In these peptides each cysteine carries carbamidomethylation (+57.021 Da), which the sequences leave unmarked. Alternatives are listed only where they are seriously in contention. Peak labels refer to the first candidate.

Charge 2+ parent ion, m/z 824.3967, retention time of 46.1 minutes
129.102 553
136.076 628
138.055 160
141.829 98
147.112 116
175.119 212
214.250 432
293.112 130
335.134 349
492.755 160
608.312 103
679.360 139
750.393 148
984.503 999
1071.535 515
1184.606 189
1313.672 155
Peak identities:
mz,ion
175.119,y1
608.312,y5
679.360,y6
750.393,y7
984.503,y9
492.755,y9 2+
1071.535,y10
1184.606,y11
1313.672,y12
335.134,b3
293.112,internal-YE
136.076,Imm-Y
Sequence: NGYELSPHAAANFTR (confidence 0.99)
PTMs: none
Chemical formula: C72H106N22O23
Monoisotopic mass: 1646.7801 Da
Precursor error: -0.8 ppm
Intensity explained: 73%
Bond coverage: 8 of 14
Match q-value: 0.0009
Protein match: Proteasome subunit beta (DPMN_022449, A0A9D4NQJ9)
Order taken from the database: N1-Y3, P7-H8, A11-T14

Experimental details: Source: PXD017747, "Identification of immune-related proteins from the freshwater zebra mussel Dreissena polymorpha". Sample from Dreissena polymorpha. The proteins underwent trypsin digestion. Analysis was carried out on Q Exactive HF.